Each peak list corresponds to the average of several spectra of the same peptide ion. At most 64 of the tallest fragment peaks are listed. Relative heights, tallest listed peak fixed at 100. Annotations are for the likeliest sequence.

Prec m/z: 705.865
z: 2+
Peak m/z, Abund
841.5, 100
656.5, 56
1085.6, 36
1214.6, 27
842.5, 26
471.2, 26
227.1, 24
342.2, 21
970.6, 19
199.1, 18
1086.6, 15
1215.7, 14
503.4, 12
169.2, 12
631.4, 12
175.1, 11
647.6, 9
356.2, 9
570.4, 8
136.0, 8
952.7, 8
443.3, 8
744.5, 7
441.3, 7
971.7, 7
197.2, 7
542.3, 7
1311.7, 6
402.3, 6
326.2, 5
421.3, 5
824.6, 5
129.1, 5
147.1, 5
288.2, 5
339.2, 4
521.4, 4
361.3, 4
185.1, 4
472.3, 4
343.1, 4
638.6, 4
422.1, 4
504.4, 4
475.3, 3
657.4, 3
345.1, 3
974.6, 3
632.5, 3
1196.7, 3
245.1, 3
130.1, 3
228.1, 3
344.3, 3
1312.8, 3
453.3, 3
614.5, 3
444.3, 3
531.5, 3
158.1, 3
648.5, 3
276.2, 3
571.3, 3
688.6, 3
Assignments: {"y(1)": 175.1, "y(2)": 288.2, "y(3)": 402.3, "y(4)": 503.4, "y(5)": 631.4, "y(6)": 744.5, "y(7)": 841.5, "y(7)^2": 421.3, "y(8)": 970.6, "y(9)": 1085.6, "y(10)": 1214.6, "y(11)": 1311.7, "y(11)^2": 656.5, "b(2)": 197.2, "b(3)": 326.2, "b(4)": 441.3, "b(5)": 570.4, "y(1)-NH3": 158.1, "y(5)-NH3": 614.5, "y(7)-NH3": 824.6, "y(10)-H2O": 1196.7, "y(11)-H2O^2": 647.6, "a(2)": 169.2, "a(5)": 542.3, "y(4) isotope": 504.4, "b(5) isotope": 571.3, "y(5) isotope": 632.5, "y(7) isotope": 842.5, "y(8) isotope": 971.7, "y(9) isotope": 1086.6, "y(10) isotope": 1215.7, "y(11) isotope": 1312.8}
Assignment: VPEDEPLQTNIR
Match confidence: 0.99
Modifications: none; Chemical formula: C60H99N17O22; Intensity explained: 68%; Order taken from the database: none

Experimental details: Taxon: Zea mays. Ions fragmented via HCD. The fragment scans are low resolution (about ±0.5 m/z).